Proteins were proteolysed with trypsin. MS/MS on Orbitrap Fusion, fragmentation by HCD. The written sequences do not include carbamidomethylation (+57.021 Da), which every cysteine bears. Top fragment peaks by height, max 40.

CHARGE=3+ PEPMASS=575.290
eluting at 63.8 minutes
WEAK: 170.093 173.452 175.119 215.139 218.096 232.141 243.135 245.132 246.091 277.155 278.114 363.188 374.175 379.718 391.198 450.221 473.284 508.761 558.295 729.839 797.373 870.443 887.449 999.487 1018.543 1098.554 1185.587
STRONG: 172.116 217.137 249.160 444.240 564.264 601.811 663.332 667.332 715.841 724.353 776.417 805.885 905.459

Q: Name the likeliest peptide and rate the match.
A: LYNMSVEEREQLGR (strong)

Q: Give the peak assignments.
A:
* 175.119 = y1
* 218.096 = internal NM-CO
* 232.141 = y2
* 246.091 = internal NM
* 249.160 = a2
* 277.155 = b2
* 278.114 = internal YN
* 374.175 = b3-NH3
* 379.718 = y6++
* 391.198 = b3
* 444.240 = y7++
* 473.284 = y4
* 508.761 = y8++
* 558.295 = y9++
* 601.811 = y10++
* 667.332 = y11++
* 715.841 = y12-NH3++
* 724.353 = y12++
* 797.373 = y13-NH3++
* 805.885 = y13++
* 870.443 = y7-NH3
* 999.487 = y8-NH3
* 1098.554 = y9-NH3
* 1185.587 = y10-NH3

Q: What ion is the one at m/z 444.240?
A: You are looking at y7++ at m/z 444.240, which corresponds to the last 7 residues (EREQLGR), charge 2+.

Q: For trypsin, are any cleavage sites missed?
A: 1; cleavage was missed after R9.

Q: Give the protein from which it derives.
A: Glycosyltransferase, group 1 family protein (HMPREF0397_1952, D5RFG7), residues 361 to 374.

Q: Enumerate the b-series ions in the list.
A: b2 and b3.